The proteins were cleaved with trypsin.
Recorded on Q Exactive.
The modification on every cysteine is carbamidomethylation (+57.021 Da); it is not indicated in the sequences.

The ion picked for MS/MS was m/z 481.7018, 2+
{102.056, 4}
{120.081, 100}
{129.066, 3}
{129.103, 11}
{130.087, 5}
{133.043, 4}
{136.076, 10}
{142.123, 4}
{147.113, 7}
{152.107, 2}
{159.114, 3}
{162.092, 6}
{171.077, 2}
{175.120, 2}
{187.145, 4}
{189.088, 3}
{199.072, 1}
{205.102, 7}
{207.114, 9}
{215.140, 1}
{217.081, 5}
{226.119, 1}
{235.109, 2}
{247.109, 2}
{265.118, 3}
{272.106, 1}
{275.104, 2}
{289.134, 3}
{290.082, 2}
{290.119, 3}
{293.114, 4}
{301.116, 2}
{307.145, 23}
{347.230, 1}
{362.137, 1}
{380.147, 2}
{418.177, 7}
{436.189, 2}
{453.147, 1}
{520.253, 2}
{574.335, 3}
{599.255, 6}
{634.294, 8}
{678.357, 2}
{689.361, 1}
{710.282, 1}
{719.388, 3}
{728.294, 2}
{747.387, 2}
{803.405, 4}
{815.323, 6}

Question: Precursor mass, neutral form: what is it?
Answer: A neutral mass of 961.389 Da follows from (m/z − 1.00728) × 2.

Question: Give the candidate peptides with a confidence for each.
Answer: FSEYECK
How sure: almost certain, 99%

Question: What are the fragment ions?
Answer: 120.081 -> immonium F, 307.145 -> y2, 129.103 -> y1-H2O, 136.076 -> immonium Y, 207.114 -> a2, 147.113 -> y1, 418.177 -> y3-H2O, 599.255 -> y4, 815.323 -> y6, 130.087 -> y1-NH3, 217.081 -> internal-SE, 293.114 -> internal-EY, 102.056 -> immonium E, 133.043 -> immonium C(cam), 265.118 -> internal-EY-CO, 189.088 -> internal-SE-CO, 289.134 -> y2-H2O, 290.119 -> y2-NH3, 275.104 -> internal-EY-H2O, 436.189 -> y3, 380.147 -> internal-SEY, 290.082 -> internal-EC, 728.294 -> y5, 235.109 -> b2, 710.282 -> y5-H2O, 199.072 -> internal-SE-H2O, 453.147 -> internal-YEC, 362.137 -> internal-SEY-H2O

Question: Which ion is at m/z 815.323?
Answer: m/z 815.323 represents y6, namely the last 6 residues (SEYECK), charge 1+.

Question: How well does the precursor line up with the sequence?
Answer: By calculation the m/z is 481.6998, which means an error of +4.1 ppm.